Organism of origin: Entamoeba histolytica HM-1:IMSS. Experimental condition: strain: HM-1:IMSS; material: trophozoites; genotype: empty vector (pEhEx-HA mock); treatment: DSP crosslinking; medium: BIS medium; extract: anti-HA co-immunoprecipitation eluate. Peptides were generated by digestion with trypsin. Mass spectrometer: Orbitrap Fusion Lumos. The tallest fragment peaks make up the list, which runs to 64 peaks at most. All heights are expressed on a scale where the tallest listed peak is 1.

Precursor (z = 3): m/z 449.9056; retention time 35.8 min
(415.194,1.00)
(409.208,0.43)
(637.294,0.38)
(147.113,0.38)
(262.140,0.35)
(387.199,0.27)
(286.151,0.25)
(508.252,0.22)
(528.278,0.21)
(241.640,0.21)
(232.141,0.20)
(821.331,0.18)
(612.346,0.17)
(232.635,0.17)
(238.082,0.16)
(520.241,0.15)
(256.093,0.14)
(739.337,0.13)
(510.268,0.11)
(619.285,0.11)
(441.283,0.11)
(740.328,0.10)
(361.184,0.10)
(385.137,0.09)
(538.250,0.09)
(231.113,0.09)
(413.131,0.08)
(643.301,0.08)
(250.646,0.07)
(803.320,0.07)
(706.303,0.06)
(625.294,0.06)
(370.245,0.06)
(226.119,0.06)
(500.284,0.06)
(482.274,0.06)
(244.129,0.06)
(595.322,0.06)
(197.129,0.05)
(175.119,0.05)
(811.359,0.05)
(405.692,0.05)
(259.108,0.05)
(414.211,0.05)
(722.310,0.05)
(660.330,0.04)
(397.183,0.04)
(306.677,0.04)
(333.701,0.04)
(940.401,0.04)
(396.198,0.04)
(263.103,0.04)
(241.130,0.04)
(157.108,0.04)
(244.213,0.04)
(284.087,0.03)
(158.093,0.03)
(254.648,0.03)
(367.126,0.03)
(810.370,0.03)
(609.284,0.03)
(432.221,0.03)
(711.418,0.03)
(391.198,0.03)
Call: KAVAANGVEFEGR (0.99)
Molecular formula: C58H94N18O19
Error: +0.5 ppm
Bond coverage: 8 of 12
Protein match: Enhancer binding protein-2, putative (EHI_182670, C4LV48)
Residues the ladder does not order: K1-A4, N6-G7
Peak assignments: y1 at 175.119; y2 at 232.141; y3 at 361.184; y4 at 508.252; y5 at 637.294; b4 at 370.245; b5 at 441.283; b7 at 612.346; b7^2 at 306.677; b8 at 711.418; y1-H2O at 157.108; y1-NH3 at 158.093; y5-H2O at 619.285; b7-NH3 at 595.322